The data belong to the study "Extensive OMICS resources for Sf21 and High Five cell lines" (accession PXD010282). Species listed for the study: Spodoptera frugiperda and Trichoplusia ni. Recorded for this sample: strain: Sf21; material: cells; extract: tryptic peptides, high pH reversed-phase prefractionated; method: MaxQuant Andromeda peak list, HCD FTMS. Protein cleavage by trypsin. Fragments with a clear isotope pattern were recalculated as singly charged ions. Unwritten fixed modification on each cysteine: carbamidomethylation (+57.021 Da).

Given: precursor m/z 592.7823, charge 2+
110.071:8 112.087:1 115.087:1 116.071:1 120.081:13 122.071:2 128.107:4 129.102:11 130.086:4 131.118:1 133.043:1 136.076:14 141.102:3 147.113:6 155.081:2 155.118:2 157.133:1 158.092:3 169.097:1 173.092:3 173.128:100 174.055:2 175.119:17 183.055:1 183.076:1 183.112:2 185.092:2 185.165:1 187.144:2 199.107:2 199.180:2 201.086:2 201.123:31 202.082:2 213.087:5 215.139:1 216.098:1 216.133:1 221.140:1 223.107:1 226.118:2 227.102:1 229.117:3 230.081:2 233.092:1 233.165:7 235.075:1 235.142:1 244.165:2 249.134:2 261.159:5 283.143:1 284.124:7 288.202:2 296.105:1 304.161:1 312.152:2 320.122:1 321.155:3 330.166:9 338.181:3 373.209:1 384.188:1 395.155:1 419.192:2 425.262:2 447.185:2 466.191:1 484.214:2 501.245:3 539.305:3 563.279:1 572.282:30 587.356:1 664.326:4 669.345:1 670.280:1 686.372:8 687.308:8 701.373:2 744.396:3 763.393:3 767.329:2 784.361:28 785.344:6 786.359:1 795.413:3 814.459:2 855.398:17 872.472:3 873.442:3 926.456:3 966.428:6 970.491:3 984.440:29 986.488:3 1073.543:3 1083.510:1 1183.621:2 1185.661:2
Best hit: TVEAPDAYYR (prob. 99%)
Elemental formula: C53H77N13O18; Monoisotopic mass: 1183.5510 Da; Mass error: -0.8 ppm; Share of listed intensity explained: 66%; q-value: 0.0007; Measured neutral mass: 1183.550 Da
Labelled peaks: immonium R-NH3 at 112.087; immonium Y at 136.076; internal-AP-CO at 141.102; y1-NH3 at 158.092; internal-AP at 169.097; internal-EA-CO at 173.092; a2 at 173.128; y1 at 175.119; internal-EA-H2O at 183.076; b2-H2O at 183.112; internal-PD-CO at 185.092; internal-EA at 201.086; b2 at 201.123; internal-PD at 213.087; internal-VE at 229.117; internal-APD at 284.124; b3-H2O at 312.152; y2-NH3 at 321.155; b3 at 330.166; y2 at 338.181; internal-PDAY at 447.185; y3-NH3 at 484.214; y3 at 501.245; y4 at 572.282; y5-NH3 at 670.280; y5 at 687.308; y6-NH3 at 767.329; y6 at 784.361; y7 at 855.398; y8-H2O at 966.428; y8 at 984.440; y9 at 1083.510